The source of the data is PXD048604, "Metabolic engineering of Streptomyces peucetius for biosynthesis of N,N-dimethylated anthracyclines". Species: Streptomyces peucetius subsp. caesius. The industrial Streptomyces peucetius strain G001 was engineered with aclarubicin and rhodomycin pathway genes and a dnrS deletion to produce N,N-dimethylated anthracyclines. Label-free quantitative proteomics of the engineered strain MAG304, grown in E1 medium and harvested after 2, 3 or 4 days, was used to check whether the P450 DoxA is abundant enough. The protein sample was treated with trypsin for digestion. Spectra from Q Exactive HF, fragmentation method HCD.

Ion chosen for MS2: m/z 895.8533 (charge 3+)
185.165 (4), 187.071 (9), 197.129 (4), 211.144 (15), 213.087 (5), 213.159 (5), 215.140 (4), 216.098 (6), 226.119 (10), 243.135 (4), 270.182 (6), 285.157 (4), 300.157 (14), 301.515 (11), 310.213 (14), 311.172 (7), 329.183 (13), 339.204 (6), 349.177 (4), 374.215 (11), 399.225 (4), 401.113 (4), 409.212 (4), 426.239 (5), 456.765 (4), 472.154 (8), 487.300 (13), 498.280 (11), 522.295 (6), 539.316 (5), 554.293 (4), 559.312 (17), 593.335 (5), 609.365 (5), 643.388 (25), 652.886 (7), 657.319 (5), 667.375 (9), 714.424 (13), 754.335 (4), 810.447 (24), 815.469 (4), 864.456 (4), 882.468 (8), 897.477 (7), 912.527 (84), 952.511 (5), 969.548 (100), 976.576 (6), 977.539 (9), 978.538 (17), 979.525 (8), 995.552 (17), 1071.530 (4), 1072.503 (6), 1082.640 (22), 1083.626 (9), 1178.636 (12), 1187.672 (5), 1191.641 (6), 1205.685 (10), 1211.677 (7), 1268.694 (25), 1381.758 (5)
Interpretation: QSLPLATGNLPIVLGELGPTAGVIGAAR 99%
Monoisotopic mass: 2684.5225 Da | Bonds covered: 18 of 27 | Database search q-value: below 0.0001 | Protein's organism: Streptomyces peucetius | Observed mass: 2684.538 Da | Order taken from the database: Q1-S2, A6-N9, P11-I12, G22-V23, G25-R28
Annotation:
- y(11), 969.55
- y(10), 912.53
- y(7), 643.39
- y(14), 1268.69
- y(12), 1082.64
- b(10)-NH3, 978.54
- b(10), 995.55
- LP internal, 211.14
- PIV internal, 310.21
- LGE internal, 300.16
- b(3), 329.18
- y(8), 714.42
- y(5), 487.30
- y(4), 374.22
- b(12), 1205.69
- b(10)-H2O, 977.54
- GE internal, 187.07
- b(9), 882.47
- b(3)-H2O, 311.17
- y(13), 1211.68
- VLG internal, 270.18
- b(5)-NH3, 522.30
- b(2), 216.10
- y(11)-NH3, 952.51
- PIVLGE internal, 609.37
- y(15), 1381.76
- b(5), 539.32
- b(4), 426.24
- b(12)-H2O, 1187.67
- b(6)-NH3, 593.34
- IV internal, 213.16
- IV-CO internal, 185.17
- EL internal, 243.14
- GNL internal, 285.16
- y(10) 2+, 456.77
- y(9), 815.47
- VLGE internal, 399.23
- PLATGN internal, 554.29
- b(4)-NH3, 409.21
- b(9)-H2O, 864.46
- EL-CO internal, 215.14